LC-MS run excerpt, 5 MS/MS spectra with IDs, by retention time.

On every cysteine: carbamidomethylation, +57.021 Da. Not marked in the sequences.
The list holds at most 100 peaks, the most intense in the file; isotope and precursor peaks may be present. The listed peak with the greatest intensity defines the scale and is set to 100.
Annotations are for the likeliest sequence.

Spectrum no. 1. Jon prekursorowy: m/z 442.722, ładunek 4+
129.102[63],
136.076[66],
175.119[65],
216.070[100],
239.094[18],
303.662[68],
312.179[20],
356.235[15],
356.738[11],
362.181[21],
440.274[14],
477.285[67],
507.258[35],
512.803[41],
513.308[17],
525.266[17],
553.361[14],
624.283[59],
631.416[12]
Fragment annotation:
* 175.119 = y1
* 312.179 = y2
* 362.181 = b3-H2O
* 440.274 = y3
* 507.258 = y8 2+
* 553.361 = y4
* 624.283 = b5-H2O
Rank 1: ELHFDISDEELKHR
Probability correct: 90%
Bonds covered: 5 of 13 | Residues the ladder does not order: E1-I6, S7-E10

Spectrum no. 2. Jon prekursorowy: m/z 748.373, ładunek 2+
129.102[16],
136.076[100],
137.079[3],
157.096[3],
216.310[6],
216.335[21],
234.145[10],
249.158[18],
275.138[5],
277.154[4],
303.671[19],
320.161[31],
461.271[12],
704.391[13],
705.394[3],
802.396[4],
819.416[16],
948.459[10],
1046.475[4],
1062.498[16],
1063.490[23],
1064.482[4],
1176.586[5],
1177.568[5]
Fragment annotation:
* 129.102 = a2
* 136.076 = immonium Y
* 137.079 = immonium Y iso1
* 157.096 = b2
* 234.145 = y2
* 249.158 = internal-YL-CO
* 277.154 = internal-YL
* 320.161 = b3
* 461.271 = y4
* 704.391 = y7
* 705.394 = y7 iso1
* 802.396 = y8-NH3
* 819.416 = y8
* 948.459 = y9
* 1062.498 = y10
Rank 1: GVYLNEDGSVNLSK with an M+1 precursor
Probability correct: 90%
Bonds covered: 8 of 13 | Residues the ladder does not order: G1-V2, G8-V10, N11-L12, S13-K14

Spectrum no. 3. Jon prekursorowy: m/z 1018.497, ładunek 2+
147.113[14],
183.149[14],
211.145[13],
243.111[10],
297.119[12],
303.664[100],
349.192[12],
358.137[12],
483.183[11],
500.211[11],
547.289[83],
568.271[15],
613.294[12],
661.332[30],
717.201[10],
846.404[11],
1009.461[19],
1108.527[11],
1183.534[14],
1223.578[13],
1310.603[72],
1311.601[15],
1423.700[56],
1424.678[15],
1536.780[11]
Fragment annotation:
* 147.113 = y1
* 243.111 = internal-ANG
* 297.119 = b4-NH3
* 349.192 = y3
* 358.137 = internal-NGAD
* 483.183 = b6-NH3
* 500.211 = b6
* 547.289 = y5
* 613.294 = b7
* 661.332 = y6
* 846.404 = y8
* 1009.461 = y9
* 1108.527 = y10
* 1223.578 = y11
* 1310.603 = y12
* 1311.601 = y12 iso1
* 1423.700 = y13
* 1536.780 = y14
Rank 1: AANGADILSDVYNANPTAMK
Probability correct: 90%
Bonds covered: 11 of 19 | Residues the ladder does not order: A1-D6, N13-A14, P16-T17, A18-M19

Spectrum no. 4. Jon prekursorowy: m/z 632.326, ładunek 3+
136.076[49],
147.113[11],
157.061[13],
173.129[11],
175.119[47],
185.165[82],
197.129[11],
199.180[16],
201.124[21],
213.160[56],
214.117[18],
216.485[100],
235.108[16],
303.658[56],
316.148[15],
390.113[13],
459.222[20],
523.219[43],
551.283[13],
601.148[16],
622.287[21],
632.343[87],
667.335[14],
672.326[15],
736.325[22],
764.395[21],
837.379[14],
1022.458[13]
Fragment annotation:
* 147.113 = y1
* 185.165 = a2
* 213.160 = b2
* 316.148 = internal-SDL
* 459.222 = y5-CH4SO
* 523.219 = y5
* 622.287 = y6
* 736.325 = y7
* 837.379 = y8
* 1022.458 = y10
Rank 1: VLVSDLFVNATNVGM(ox)DGK
Probability correct: 90%
Bonds covered: 7 of 17 | Residues the ladder does not order: V1-L2, V3-V8, N9-A10, G14-G17

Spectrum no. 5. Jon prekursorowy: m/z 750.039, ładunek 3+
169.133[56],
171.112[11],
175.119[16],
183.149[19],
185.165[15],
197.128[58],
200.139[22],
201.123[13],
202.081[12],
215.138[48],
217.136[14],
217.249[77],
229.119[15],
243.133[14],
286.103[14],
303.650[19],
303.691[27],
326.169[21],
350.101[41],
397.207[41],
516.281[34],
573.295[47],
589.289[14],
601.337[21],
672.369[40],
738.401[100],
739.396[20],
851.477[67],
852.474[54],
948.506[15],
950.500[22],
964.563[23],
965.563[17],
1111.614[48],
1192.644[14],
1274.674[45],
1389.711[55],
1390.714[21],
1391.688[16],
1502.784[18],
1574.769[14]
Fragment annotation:
* 175.119 = y1
* 286.103 = b3-CH4SO
* 326.169 = internal-PVE
* 350.101 = b3
* 397.207 = internal-PVEA
* 601.337 = y5
* 738.401 = y6
* 851.477 = y7
* 852.474 = y7 iso1
* 964.563 = y8
* 965.563 = y8 iso1
* 1111.614 = y9
* 1274.674 = y10
* 1389.711 = y11
* 1390.714 = y11 iso1
* 1502.784 = y12
Rank 1: SDM(ox)PVEAIDYFLLHQANIR
Probability correct: 90%
Bonds covered: 10 of 18 | Residues the ladder does not order: S1-M3, P4-A7, Q15-I18

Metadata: organism=Streptococcus mutans serotype C. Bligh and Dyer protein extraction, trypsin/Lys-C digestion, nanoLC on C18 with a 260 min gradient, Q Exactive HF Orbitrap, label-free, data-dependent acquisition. Sample details: material: cytoplasmic membrane; medium: Terleckyj defined medium; genotype: wild type. The proteins were cleaved with trypsin. The experiment used Q Exactive HF as its mass spectrometer.